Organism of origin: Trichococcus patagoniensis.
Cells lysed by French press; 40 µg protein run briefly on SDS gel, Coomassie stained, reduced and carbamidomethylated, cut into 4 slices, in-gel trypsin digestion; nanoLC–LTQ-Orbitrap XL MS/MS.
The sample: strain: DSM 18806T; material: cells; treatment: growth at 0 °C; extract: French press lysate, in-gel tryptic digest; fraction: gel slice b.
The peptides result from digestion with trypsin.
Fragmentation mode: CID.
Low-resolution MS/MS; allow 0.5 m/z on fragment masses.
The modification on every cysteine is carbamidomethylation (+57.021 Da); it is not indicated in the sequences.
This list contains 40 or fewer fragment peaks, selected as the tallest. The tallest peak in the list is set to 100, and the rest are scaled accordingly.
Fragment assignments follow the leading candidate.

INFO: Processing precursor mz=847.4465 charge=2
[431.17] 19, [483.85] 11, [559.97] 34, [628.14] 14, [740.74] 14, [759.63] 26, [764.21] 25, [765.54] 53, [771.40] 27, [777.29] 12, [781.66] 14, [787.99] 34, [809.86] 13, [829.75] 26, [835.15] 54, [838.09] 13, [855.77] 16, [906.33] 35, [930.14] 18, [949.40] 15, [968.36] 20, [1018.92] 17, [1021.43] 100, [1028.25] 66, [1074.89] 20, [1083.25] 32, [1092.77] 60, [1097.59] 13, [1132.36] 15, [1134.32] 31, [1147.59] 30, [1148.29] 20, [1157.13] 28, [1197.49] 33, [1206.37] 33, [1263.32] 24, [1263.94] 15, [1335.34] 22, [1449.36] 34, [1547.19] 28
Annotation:
  764.21 y(6)+
  835.15 y(7)+ +A
  906.33 y(8)+ +A
  1021.43 y(9)+ +D
  1134.32 y(10)+ +I
  1263.32 y(11)+ +E
  1449.36 y(13)+ +GE
  781.66 y(14)++ +L
  431.17 b(4)+
  559.97 b(5)+ +E
  787.99 b(7)+ +ID
  930.14 b(9)+ +AA
  1206.37 b(11)+ +YL
  1335.34 b(12)+ +E
  838.09 precursor-H2O++
Ranked matches:
  MLGEEIDAAYLELVK	99%
PTMs: none
Theoretical neutral mass: 1692.8644 Da
Precursor error: +8.3 ppm
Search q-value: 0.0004
Protein match: Phosphoglucomutase (C8U37_106131, A0A2T5IMG8)
Precursor neutral mass: 1692.878 Da
Order taken from the database: G3-E4, Y10-L11, L13-K15